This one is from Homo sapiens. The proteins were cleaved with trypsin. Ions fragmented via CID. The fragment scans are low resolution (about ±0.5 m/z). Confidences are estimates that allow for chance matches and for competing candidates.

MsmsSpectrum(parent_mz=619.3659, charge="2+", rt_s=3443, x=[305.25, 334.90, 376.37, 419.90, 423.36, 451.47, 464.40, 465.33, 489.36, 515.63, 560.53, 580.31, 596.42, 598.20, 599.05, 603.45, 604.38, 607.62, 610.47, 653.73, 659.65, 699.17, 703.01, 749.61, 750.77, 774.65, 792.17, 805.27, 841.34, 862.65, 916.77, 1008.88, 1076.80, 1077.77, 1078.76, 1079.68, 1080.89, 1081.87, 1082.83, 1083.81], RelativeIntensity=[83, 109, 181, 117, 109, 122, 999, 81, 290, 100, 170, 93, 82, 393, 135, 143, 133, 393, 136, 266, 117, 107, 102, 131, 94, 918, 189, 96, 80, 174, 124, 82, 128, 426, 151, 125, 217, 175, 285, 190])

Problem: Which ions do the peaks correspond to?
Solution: {"376.37": "b1", "464.40": "y4", "465.33": "y4+i", "489.36": "b2", "560.53": "b3", "610.47": "precursor-H2O(2+)", "659.65": "b4", "749.61": "y7", "774.65": "b5", "862.65": "y8", "916.77": "b7"}

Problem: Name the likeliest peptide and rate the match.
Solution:
1) [TMTpro]-ALAVDAAFR (prob. 0.99)

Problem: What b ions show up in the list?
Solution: b1, b2, b3, b4, b5 and b7.

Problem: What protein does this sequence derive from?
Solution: SAC3 domain-containing protein 1 (SAC3D1, A6NKF1), residues 262 to 270.

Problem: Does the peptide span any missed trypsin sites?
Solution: None present.